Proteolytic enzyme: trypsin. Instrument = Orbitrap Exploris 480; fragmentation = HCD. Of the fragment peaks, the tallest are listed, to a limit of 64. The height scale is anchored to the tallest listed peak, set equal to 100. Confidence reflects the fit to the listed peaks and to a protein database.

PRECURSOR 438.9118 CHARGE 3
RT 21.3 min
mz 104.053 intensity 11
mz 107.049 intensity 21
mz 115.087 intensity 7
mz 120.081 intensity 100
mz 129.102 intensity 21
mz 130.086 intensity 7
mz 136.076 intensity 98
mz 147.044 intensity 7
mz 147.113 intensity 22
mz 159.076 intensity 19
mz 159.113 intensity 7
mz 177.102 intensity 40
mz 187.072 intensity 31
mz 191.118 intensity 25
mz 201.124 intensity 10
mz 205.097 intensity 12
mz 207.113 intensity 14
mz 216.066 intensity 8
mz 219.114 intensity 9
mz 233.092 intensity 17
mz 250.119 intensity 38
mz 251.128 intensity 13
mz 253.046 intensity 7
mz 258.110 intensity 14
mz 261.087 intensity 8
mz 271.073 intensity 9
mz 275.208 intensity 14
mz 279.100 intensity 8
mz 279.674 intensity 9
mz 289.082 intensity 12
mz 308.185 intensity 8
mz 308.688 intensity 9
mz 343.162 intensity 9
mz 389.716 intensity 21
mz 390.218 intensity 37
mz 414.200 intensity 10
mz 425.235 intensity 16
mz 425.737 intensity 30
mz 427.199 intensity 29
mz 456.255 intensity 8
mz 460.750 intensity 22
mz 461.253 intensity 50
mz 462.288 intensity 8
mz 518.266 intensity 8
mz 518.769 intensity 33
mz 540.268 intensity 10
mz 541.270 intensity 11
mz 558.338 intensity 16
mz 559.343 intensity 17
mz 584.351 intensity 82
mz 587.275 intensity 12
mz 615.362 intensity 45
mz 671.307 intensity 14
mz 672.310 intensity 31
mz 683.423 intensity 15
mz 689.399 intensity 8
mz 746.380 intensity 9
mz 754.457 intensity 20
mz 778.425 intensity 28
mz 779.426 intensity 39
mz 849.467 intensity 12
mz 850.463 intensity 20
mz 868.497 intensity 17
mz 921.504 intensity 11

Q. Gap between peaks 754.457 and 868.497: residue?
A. A difference of 114.040 is observed; it matches asparagine (N), residue mass 114.043.

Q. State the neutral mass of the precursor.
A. Take the m/z, subtract 1.00728, multiply what remains by 3, and you get 1313.714 Da.

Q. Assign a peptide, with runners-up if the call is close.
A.
  FADLNAVPRPSK (high, 99%)

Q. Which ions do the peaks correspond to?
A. 147.113 y1+; 584.351 y5+; 683.423 y6+; 754.457 y7+; 868.497 y8+; 219.114 b2+; 129.102 y1-H2O+; 130.086 y1-NH3+; 191.118 a2+; 343.162 internal DLN; 414.200 internal ADLN; 120.081 immonium F
Likely interfering peptide: NYDAAYGPWKK/3 at m/z 438.22, with 275.208 y2+; 558.338 y4+; 615.362 y5+; 778.425 y6+; 849.467 y7+